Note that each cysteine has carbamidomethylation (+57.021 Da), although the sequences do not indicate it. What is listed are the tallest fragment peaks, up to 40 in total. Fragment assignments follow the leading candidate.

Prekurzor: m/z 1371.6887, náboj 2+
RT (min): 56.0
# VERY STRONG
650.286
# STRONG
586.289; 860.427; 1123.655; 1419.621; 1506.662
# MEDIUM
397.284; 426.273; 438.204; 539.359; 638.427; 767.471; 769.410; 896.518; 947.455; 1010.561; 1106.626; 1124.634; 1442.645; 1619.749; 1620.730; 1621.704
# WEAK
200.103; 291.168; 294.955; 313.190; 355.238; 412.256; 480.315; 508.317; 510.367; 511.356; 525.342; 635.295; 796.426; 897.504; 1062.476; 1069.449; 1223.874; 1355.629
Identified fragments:
291.168 → y3 +SGK
438.204 → y4 +M[Oxidation]
650.286 → y6 +PD
860.427 → y8 +PI
947.455 → y9 +S
1062.476 → y10 +D
1419.621 → y13 +PME
1506.662 → y14 +S
1619.749 → y15 +I
355.238 → b3 +LLQ
426.273 → b4 +A
539.359 → b5 +L
638.427 → b6 +V
767.471 → b7 +E
896.518 → b8 +E
1010.561 → b9 +N
1123.655 → b10 +I
586.289 → y6-CH4SO
796.426 → y8-CH4SO
1355.629 → y13-CH4SO
1106.626 → b10-NH3
200.103 → int(QA)
313.190 → int(LQA)
412.256 → int(QALV)
Best candidate: LLQALVEENIISPMEDSPIPDM[Oxidation]SGK
Est. probability: 99%
Modified residues: oxidation on M22
Bond coverage: 16 of 24
Protein match: Transcriptional adapter 3 (TADA3, O75528)
Protein's organism: Homo sapiens
Precursor neutral mass: 2741.363 Da
Order not shown by the fragments: L1-Q3, P13-E15, P18-I19, P20-D21, S23-K25

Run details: The sample originates from Homo sapiens. Protease for the digest: trypsin. How were the ions fragmented? By HCD.